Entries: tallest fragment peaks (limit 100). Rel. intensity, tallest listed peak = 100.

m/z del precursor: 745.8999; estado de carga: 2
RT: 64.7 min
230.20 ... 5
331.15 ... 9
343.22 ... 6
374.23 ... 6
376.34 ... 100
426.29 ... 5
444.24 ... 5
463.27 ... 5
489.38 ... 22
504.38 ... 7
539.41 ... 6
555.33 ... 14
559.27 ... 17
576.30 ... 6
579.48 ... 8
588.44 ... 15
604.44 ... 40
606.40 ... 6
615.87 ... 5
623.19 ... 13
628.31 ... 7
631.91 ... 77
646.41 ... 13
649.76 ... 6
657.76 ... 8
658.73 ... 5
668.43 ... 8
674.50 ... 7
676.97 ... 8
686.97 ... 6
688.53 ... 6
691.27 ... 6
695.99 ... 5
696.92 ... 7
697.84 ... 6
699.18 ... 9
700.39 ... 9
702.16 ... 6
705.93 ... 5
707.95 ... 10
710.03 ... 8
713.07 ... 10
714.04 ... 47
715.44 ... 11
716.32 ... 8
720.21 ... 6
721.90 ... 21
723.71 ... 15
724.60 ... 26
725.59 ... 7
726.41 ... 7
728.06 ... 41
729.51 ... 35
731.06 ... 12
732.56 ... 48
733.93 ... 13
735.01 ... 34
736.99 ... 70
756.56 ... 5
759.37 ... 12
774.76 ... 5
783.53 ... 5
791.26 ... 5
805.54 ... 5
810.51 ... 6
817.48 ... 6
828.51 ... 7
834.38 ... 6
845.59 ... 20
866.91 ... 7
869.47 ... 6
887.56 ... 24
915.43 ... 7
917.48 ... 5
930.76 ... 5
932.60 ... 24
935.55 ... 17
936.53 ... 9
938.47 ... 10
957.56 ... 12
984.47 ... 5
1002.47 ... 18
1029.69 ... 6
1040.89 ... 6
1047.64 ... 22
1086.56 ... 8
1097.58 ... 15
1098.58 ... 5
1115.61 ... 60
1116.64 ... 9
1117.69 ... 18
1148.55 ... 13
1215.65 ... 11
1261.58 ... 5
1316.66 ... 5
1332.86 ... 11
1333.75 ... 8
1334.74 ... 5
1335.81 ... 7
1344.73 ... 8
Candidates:
- DISQDSLQDIK[+229.1629], 0.99
Modifications: a TMT 6/10/11-plex tag on K11; Elemental formula: C60[13C]4H108N15[15N]O24; Calculated mass: 1489.7827 Da; Mass error: +1.7 ppm; Taxon: Homo sapiens
Explained peaks: y1 (376.34) | b4-H2O (426.29) | b4 (444.24) | y2 (489.38) | b5 (559.27) | y8-H2O 2+ (579.48) | y8 2+ (588.44) | y3 (604.44) | b6-H2O (628.31) | y9 2+ (631.91) | b6 (646.41) | y10 2+ (688.53) | y4-NH3 (715.44) | y4 (732.56) | p-H2O 2+ (736.99) | b7 (759.37) | y5-NH3 (828.51) | y5 (845.59) | b8-H2O (869.47) | b8 (887.56) | y6 (932.60) | b9-H2O (984.47) | b9 (1002.47) | y7-H2O (1029.69) | y7 (1047.64) | b10-H2O (1097.58) | b10 (1115.61) | b10 iso1 (1116.64)

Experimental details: Species sampled: Homo sapiens. Conditions of this sample: run type: fraction series; strain: Jurkat; material: cells; health: T-cell acute lymphoblastic leukemia cell line; time: 4 hours; tmt channels: vehicle (DMSO) x3, ALV1 1 µM, ALV2 1 µM; fraction: 16. The peptides come from proteins digested with trypsin. Measured on Orbitrap Fusion Lumos (CID). Fragment tolerance: 0.5 m/z.